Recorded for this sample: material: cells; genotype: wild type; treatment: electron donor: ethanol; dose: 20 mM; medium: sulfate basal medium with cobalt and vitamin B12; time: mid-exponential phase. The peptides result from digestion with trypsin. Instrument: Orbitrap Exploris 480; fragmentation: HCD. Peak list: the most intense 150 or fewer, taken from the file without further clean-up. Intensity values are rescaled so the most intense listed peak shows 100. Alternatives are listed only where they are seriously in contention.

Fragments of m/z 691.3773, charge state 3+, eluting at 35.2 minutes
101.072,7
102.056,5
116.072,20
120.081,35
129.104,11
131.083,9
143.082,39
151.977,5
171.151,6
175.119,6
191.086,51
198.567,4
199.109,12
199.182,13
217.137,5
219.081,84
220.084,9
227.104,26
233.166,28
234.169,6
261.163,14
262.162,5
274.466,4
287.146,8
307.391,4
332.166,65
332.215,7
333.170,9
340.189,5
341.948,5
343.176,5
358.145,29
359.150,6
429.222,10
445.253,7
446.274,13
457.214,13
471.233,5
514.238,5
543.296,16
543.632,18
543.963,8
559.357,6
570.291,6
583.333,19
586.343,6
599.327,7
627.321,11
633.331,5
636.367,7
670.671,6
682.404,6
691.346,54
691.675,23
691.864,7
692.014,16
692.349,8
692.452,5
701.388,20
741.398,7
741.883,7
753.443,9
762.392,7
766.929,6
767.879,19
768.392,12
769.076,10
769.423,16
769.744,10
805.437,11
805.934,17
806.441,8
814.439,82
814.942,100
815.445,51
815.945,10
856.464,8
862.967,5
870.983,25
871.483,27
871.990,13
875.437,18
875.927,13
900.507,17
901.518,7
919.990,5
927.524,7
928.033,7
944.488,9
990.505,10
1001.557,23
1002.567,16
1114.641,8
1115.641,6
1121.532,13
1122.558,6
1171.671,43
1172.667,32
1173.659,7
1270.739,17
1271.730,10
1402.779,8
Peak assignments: y4 (446.274) | y5 (583.333) | y6 (682.404) | y7 (753.443) | y8 (900.507) | y9 (1001.557) | y10 (1114.641) | y11 (1171.671) | y11++ (586.343) | y12 (1270.739) | y13++ (701.388) | y15++ (814.439) | y16++ (870.983) | y17++ (927.524) | b2 (219.081) | b3 (332.166) | b4 (445.253) | y1-H2O (129.104) | y15-H2O++ (805.437) | y15-NH3++ (805.934) | a2 (191.086) | internal PE-CO (199.109) | internal PE (227.104) | internal LPE (340.189) | internal PEM (358.145) | internal PEMV (457.214) | internal LPEM (471.233) | internal PEMVG (514.238) | internal PEMVGL (627.321) | imm E (102.056) | imm F (120.081) | b2 iso1 (220.084) | b3 iso1 (333.170) | internal PEM iso1 (359.150) | y15-NH3++ iso1 (806.441) | y15++ iso1 (814.942) | y15++ iso2 (815.445) | y15++ iso3 (815.945) | y16++ iso1 (871.483) | y16++ iso2 (871.990) | y8 iso1 (901.518) | y17++ iso1 (928.033) | y9 iso1 (1002.567) | y10 iso1 (1115.641) | y11 iso1 (1172.667)
Likeliest peptide: SMILPEMVGLTFAVHNGKK (99%)
Elemental formula: C93H154N24O25S2
Bonds covered: 13 of 18
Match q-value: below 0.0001
Observed mass: 2071.110 Da
Residues whose order the peaks leave open: S1-M2, P5-E6, N16-K19